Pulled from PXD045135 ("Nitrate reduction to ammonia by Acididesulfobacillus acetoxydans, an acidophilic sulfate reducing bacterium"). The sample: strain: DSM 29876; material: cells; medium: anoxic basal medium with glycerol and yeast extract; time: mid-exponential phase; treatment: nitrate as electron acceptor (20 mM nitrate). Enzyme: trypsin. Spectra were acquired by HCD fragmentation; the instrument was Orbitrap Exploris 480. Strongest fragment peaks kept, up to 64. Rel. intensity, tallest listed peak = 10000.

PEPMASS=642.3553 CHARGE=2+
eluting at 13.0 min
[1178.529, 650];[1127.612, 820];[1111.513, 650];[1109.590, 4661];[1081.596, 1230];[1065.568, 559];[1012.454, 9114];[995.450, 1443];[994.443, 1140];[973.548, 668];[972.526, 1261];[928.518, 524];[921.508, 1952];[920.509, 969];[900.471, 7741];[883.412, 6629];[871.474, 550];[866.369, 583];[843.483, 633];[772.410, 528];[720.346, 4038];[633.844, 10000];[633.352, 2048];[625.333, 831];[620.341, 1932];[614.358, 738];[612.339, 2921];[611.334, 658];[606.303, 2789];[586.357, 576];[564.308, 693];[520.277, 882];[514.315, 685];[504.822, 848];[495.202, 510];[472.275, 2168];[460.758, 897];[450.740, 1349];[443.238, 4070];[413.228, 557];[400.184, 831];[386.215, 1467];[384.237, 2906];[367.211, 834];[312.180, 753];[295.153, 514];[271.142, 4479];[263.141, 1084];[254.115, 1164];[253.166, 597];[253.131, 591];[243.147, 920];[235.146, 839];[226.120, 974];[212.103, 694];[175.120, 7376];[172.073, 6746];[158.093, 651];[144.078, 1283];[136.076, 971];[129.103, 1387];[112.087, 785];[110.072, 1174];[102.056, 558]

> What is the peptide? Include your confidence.
GGLRPYQVTHR
Probability: 0.99
Other contenders: none

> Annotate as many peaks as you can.
110.072 (imm. H) | 112.087 (imm. R-NH3) | 136.076 (imm. Y) | 158.093 (y1-NH3) | 175.120 (y1) | 295.153 (y2-NH3) | 312.180 (y2) | 367.211 (b4-NH3) | 384.237 (b4) | 413.228 (y3) | 450.740 (y7++) | 520.277 (y8-NH3++) | 633.352 (p-H2O++) | 633.844 (p-NH3++) | 772.410 (b7) | 843.483 (a8) | 871.474 (b8) | 900.471 (y7) | 972.526 (b9) | 1081.596 (a10) | 1109.590 (b10)